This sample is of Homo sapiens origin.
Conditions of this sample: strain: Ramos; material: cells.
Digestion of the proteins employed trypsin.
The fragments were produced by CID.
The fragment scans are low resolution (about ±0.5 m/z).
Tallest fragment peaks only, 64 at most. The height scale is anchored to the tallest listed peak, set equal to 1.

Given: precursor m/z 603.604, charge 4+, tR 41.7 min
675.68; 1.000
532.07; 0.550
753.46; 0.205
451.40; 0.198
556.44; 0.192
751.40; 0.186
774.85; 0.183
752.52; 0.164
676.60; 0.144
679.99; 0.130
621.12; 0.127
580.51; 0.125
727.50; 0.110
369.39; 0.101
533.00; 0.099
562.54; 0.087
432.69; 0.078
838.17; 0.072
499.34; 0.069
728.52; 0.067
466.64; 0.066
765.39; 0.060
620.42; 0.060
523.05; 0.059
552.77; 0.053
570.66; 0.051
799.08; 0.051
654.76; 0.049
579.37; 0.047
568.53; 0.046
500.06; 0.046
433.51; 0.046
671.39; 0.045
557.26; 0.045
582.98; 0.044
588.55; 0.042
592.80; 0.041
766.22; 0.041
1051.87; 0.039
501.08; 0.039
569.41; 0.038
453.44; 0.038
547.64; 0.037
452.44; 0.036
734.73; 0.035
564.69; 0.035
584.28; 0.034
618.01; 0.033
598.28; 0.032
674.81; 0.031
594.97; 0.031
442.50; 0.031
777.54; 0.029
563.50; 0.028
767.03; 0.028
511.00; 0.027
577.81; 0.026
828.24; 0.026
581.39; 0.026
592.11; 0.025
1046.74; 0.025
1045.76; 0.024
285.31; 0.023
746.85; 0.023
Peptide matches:
  (tmtpro)-K(tmtpro)PATEVDPTHFEK(tmtpro) (secure)
Mods: a TMTpro tag on the N-terminus, a TMTpro tag on K1 and a TMTpro tag on K13; Formula: C91[13C]21H178N20[15N]6O31; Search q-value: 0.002; Protein: Tyrosine-protein kinase JAK1 (JAK1, P23458); Position in protein: 860-872; Organism: Homo sapiens
Peak annotations:
- 369.39: b1 2+
- 451.40: y1
- 452.44: y1 isotope
- 532.07: y6 2+
- 562.54: b10 3+ or y2-H2O
- 580.51: y2
- 581.39: y2 isotope
- 618.01: b6 2+
- 675.68: b7 2+
- 727.50: y3
- 728.52: y3 isotope
- 774.85: b9 2+
- 838.17: y12 2+